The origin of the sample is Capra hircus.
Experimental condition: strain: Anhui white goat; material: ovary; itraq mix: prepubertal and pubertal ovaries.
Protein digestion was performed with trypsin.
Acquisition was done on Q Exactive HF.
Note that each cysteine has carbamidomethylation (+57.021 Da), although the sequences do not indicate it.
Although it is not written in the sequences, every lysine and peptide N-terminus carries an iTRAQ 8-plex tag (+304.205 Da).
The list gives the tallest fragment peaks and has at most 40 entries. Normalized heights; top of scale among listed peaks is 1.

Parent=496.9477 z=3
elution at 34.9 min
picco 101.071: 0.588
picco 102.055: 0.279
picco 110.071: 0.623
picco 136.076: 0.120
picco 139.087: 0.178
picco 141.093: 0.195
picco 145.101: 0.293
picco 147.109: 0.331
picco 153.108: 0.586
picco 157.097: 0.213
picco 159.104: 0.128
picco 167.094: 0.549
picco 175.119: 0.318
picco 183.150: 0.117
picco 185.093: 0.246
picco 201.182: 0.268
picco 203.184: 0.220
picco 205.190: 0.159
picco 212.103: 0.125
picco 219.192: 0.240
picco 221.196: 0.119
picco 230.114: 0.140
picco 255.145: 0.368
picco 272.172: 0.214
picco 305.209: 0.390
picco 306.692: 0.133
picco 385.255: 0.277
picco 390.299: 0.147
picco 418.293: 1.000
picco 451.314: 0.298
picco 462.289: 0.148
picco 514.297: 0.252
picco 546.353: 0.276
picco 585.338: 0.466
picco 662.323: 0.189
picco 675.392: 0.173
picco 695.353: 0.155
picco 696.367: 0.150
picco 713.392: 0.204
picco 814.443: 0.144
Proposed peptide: IQETQAELPR
Est. probability: 99%
Mods: only the fixed ones | Chemical formula: C57[13C]7H109N18[15N]O21 | Precursor mass error: -2.5 ppm | Share of listed intensity explained: 44% | Precursor neutral mass: 1487.821 Da
Fragment matches:
* 418.29 = b(1)+
* 101.07 = imm. Q
* 585.34 = y(5)+
* 255.15 = y(2)-NH3+
* 175.12 = y(1)+
* 102.06 = imm. E
* 385.26 = y(3)+
* 546.35 = b(2)+
* 514.30 = y(4)+
* 272.17 = y(2)+
* 713.39 = y(6)+
* 675.39 = b(3)+
* 696.37 = y(6)-NH3+
* 390.30 = a(1)+
* 814.44 = y(7)+